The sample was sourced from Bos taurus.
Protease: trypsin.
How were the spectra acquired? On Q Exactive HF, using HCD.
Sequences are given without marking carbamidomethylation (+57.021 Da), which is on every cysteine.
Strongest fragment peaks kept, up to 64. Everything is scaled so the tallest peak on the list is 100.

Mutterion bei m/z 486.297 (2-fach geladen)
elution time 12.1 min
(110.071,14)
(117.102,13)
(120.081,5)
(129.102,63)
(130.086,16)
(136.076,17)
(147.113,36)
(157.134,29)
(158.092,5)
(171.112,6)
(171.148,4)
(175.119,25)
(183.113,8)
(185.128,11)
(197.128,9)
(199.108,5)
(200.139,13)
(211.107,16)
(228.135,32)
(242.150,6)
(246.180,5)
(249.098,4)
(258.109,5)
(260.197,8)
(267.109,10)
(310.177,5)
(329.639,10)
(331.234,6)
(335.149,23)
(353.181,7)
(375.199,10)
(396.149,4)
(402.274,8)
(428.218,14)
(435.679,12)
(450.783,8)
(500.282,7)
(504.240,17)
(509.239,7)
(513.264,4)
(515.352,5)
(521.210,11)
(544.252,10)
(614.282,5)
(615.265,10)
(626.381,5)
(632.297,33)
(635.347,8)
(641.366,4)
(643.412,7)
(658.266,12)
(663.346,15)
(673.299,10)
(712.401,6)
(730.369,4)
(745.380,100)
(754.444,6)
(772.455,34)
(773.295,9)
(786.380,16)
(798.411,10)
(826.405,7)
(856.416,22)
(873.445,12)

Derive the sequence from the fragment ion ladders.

The neutral mass of the precursor (m/z 486.297, 2+) is 970.579 Da.

y series, reading in from the C-terminus, initial value water plus a proton (19.018):
y1 147.113: +128.095 = K
y2 260.197: +113.084 = L/I
y3 331.234: +71.037 = A
y4 402.274: +71.040 = A
y5 515.352: +113.078 = L/I
y6 643.412: +128.060 = Q
y7 772.455: +129.043 = E
Subtract the last y ion from the whole peptide (MH+): 199.13 = maybe A + K; order not shown

Starting from a proton (1.007), the b series reads from the N-terminus:
b2 200.139: +199.132 = maybe A + K; order not shown
b? 641.366: +441.227 = unidentified residues
b? 712.401: +71.035 = A
MH+ less water exceeds the last b ion by 241.18, corresponding to maybe K + L/I; order not shown

From these steps alone: <199.132>EQLAALK. L = Leu or Ile.

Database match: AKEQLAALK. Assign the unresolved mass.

AK weighs 199.132, for the gap of 199.132.
Calculated mass 970.581 Da; observed 970.579 Da.

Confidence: almost certain
Annotation: y1 +K 147.11 | y2 +L 260.20 | y3 +A 331.23 | y4 +A 402.27 | y5 +L 515.35 | y6 +Q 643.41 | y7 +E 772.46 | y8(2+) +K 450.78 | b2 +AK 200.14 | b6 641.37 | b7 +A 712.40 | y1-H2O 129.10 | y1-NH3 130.09 | y6-NH3 626.38 | y7-H2O 754.44 | b2-NH3 183.11